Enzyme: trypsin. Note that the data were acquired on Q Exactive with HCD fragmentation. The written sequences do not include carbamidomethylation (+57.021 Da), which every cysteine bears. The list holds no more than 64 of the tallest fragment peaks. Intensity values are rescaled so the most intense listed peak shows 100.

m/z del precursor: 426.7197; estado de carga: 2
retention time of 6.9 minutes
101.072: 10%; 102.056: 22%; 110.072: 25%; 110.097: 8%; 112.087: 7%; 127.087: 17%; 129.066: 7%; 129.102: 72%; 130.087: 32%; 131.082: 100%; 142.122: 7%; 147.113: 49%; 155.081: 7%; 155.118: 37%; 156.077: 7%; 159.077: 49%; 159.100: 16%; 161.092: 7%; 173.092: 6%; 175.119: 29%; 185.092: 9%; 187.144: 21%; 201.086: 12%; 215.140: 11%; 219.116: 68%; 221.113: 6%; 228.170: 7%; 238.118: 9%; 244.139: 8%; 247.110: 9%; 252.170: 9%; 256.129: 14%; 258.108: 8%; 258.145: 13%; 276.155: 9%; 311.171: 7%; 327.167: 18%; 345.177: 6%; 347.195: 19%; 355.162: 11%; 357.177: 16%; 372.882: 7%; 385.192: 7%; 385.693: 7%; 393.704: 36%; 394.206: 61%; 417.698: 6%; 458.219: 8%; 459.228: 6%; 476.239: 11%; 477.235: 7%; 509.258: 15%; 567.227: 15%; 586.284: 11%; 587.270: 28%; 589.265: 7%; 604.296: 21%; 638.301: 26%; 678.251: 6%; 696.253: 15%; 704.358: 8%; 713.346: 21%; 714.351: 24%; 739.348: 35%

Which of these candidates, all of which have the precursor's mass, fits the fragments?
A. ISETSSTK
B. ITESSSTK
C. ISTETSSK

B, i.e. ITESSSTK.

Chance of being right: 0.98
Fragment matches:
  147.113 y_1
  509.258 y_5
  638.301 y_6
  739.348 y_7
  215.140 b_2
  129.102 y_1-H2O
  130.087 y_1-NH3
  587.270 b_6-H2O
  187.144 a_2
  102.056 imm. E